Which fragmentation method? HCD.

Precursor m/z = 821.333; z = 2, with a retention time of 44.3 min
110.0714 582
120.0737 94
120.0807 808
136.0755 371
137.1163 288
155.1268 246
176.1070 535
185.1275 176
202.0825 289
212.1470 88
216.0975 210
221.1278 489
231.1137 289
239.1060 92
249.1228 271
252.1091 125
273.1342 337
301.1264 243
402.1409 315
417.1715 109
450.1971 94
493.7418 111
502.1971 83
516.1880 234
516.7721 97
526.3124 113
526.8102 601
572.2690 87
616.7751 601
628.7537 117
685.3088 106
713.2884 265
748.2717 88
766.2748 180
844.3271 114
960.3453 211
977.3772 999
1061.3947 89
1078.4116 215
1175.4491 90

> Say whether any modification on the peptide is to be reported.
Negative.

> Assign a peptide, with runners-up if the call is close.
FTNSNTPNSYNHMD
Match confidence: 99%
Not ruled out: nothing close

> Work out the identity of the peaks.
  110.0714 imm(H)
  120.0807 imm(F)
  136.0755 imm(Y)
  202.0825 int NS
  216.0975 int TN
  221.1278 a(2)
  231.1137 b(2)-H2O
  249.1228 b(2)
  252.1091 int NH
  402.1409 y(3)
  417.1715 int TNSN
  450.1971 b(4)
  516.1880 y(4)
  748.2717 y(6)-H2O
  766.2748 y(6)
  960.3453 y(8)-NH3
  977.3772 y(8)
  1061.3947 y(9)-NH3
  1078.4116 y(9)
  1175.4491 y(10)-NH3